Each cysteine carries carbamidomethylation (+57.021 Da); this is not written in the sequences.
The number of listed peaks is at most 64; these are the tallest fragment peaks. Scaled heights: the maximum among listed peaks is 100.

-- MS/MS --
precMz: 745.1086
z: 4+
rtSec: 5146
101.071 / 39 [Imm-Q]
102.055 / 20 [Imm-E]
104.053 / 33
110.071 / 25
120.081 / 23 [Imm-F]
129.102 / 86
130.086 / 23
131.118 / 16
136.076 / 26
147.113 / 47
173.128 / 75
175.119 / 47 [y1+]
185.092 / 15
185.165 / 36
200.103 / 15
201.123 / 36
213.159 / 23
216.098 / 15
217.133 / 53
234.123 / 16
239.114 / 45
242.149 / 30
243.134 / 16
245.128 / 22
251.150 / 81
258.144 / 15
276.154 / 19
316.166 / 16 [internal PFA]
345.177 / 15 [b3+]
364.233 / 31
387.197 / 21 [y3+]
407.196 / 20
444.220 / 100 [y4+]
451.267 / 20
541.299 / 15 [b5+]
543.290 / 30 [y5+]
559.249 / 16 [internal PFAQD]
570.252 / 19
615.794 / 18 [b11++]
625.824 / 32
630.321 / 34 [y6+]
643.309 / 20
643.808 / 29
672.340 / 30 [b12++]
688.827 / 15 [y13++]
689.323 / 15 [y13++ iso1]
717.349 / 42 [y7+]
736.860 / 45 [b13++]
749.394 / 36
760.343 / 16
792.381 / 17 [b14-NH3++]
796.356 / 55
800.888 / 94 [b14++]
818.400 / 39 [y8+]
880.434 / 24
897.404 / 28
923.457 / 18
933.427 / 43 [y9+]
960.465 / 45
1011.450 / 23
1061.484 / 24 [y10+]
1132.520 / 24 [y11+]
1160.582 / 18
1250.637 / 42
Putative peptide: KSEPVKEESSELEQPFAQDTSSVGPDR selected as M+1
ID confidence: 0.90
Modified residues: none; Matched intensity: 39%; Cleavages seen: 16 of 26

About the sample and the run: The sample material stems from Homo sapiens. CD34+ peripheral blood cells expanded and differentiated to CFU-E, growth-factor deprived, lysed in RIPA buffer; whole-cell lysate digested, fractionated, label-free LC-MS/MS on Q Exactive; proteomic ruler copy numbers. Conditions of this sample: strain: primary erythroid progenitor (CFU-E) cells; material: whole cell lysate; clinical group: healthy donor; treatment: unstimulated, growth factor deprived; method: label-free LC-MS/MS, Q Exactive. Fragmented by HCD.